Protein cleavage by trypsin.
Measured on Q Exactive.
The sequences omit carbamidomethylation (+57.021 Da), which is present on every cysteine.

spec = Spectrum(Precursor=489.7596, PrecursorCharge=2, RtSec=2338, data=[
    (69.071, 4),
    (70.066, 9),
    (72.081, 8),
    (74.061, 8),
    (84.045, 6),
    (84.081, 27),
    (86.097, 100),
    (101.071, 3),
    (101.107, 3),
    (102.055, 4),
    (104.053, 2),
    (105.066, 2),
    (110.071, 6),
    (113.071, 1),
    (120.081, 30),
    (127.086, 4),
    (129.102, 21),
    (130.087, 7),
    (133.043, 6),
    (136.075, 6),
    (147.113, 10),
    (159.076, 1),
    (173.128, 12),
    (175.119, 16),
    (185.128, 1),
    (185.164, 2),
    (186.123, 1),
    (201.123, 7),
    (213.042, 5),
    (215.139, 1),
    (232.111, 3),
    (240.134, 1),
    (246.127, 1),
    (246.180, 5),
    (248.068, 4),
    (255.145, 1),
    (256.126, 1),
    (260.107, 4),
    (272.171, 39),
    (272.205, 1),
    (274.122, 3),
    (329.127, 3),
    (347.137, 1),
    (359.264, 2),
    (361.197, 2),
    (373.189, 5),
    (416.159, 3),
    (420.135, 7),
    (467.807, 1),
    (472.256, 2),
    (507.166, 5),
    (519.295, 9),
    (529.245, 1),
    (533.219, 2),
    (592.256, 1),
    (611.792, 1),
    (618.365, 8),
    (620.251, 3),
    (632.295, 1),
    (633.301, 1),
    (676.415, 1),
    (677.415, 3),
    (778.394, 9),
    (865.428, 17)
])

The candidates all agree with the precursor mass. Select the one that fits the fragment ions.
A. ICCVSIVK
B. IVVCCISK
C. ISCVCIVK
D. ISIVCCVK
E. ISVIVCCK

Selected: C, ISCVCIVK. Matched b and y ions: 7 for A, 4 for B, 9 for C, 5 for D and 4 for E.

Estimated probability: 99%
Labelled peaks:
  72.081 imm V
  84.081 imm K-NH3
  86.097 imm L/I
  101.107 imm K
  129.102 y1-H2O
  130.087 y1-NH3
  133.043 imm C(cam)
  147.113 y1
  173.128 a2
  201.123 b2
  232.111 CV-CO internal
  246.127 CI-CO internal
  246.180 y2
  248.068 SC internal
  260.107 CV internal
  274.122 CI internal
  329.127 SCV-H2O internal
  347.137 SCV internal
  359.264 y3
  373.189 VCI internal
  420.135 CVC internal
  472.256 VCIV internal
  507.166 SCVC internal
  519.295 y4
  533.219 CVCI internal
  592.256 a5
  618.365 y5
  620.251 b5
  778.394 y6
  865.428 y7